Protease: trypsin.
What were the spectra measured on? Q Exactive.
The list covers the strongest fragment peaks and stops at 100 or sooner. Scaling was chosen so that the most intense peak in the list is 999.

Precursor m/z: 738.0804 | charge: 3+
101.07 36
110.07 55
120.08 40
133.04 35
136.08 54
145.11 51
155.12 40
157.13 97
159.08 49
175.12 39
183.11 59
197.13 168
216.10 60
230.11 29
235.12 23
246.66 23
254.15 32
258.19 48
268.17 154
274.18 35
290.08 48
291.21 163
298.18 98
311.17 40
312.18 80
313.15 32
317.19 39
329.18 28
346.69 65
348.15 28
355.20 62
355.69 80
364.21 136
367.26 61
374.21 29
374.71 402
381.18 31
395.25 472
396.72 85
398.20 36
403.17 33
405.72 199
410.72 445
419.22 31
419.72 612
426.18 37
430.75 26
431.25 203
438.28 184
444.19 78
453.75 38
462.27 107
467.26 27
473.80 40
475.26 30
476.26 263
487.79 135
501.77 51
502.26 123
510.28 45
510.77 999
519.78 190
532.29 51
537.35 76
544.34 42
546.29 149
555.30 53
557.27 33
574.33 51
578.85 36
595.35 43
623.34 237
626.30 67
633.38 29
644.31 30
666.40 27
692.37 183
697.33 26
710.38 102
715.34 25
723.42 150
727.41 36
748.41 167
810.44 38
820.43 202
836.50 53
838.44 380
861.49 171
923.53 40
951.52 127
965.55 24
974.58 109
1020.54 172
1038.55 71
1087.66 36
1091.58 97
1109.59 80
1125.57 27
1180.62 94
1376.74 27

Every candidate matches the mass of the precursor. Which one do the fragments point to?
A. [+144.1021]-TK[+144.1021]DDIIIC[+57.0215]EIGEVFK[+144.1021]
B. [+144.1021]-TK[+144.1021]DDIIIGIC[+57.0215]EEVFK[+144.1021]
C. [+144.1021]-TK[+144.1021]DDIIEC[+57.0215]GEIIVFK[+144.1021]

Candidate A. Matched b and y ions by option: 19 for A, 16 for B and 12 for C.

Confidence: very high
Peaks accounted for:
120.08: imm F
133.04: imm C(cam)
145.11: tag ion
291.21: y1
317.19: b3++
374.71: b4++
403.17: int(IC[+57.0215]E)
431.25: b5++
438.28: y2
487.79: b6++
537.35: y3
544.34: b7++
633.38: b3
666.40: y4
723.42: y5
748.41: b4
836.50: y6
861.49: b5
965.55: y7
974.58: b6
1087.66: b7
1125.57: y8
1376.74: b9